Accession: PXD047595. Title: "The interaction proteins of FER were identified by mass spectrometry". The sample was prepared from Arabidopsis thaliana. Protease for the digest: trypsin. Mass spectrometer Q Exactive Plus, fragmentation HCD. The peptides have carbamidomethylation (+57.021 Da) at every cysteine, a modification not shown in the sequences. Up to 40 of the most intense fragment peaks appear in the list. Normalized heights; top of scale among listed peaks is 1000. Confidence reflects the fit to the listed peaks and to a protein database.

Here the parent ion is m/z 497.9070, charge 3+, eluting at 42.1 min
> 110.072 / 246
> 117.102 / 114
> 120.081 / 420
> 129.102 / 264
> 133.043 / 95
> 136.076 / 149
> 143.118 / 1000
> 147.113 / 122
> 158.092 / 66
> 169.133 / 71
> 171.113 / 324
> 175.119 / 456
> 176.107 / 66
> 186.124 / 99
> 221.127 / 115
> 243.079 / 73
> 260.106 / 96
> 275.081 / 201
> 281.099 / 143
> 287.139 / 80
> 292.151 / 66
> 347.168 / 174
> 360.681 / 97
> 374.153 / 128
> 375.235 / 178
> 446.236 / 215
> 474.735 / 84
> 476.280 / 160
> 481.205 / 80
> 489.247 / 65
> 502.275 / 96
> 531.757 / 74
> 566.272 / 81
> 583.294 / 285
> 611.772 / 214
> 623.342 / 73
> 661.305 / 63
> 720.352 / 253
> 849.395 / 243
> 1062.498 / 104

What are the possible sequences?
AVVCNVEHHVGDR, 0.99

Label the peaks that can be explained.
143.12 = a2; 175.12 = y1; 171.11 = b2; 583.29 = y5; 720.35 = y6; 110.07 = imm H; 849.40 = y7; 446.24 = y4; 611.77 = y10^2; 275.08 = int(CN); 347.17 = y3; 1062.50 = y9; 360.68 = y6^2; 260.11 = int(VC); 133.04 = imm C(cam); 474.74 = y8^2; 566.27 = y5-17; 531.76 = y9^2; 292.15 = y5^2; 158.09 = y1-17; 661.31 = y11^2

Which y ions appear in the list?
y1, y3, y4, y5, y6, y7, y8, y9, y10 and y11.

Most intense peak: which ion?
What appears at m/z 143.118 is a2, namely the first 2 residues (AV), charge 1+, minus CO.

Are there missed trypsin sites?
Missed sites: 0.